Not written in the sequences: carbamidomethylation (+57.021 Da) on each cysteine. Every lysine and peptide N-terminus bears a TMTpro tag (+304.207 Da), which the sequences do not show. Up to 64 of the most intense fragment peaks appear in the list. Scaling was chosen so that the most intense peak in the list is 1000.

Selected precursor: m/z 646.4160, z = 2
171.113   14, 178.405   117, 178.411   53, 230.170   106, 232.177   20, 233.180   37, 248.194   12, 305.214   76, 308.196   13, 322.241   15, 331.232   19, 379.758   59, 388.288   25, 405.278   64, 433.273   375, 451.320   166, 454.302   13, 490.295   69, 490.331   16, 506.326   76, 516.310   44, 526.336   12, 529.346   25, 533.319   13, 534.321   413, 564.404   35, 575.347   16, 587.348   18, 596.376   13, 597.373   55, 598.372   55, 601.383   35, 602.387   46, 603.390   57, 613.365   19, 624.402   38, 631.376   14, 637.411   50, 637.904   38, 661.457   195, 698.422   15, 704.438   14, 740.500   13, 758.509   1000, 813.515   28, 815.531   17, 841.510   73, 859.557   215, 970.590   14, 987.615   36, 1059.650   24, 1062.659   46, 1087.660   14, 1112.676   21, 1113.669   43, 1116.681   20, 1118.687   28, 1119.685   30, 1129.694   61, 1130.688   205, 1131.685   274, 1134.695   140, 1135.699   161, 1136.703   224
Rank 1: AASPPLK
Confidence in the match: fairly high
Also possible: none
Formula: C47[13C]14H104N10[15N]4O15 | Monoisotopic mass: 1290.8157 Da | Intensity explained: 44% | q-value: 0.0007 | From protein: E3 ubiquitin-protein ligase DTX3L (DTX3L, Q8TDB6) | Taxon: Homo sapiens | Residues whose order the peaks leave open: A1-S3
Explained peaks: 451.320 y1, 564.404 y2, 661.457 y3, 758.509 y4, 379.758 y4^2, 534.321 b3, 631.376 b4, 841.510 b6, 740.500 y4-H2O, 516.310 b3-H2O, 613.365 b4-H2O, 506.326 a3, 813.515 a6, 637.411 p-H2O^2, 637.904 p-NH3^2, 308.196 int. PPL, 305.214 cleaved tag

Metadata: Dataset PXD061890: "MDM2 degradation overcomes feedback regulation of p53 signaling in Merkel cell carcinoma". Sample species: Homo sapiens. Enzyme: trypsin. Tandem mass spectra were obtained on Orbitrap Fusion Lumos by means of HCD fragmentation.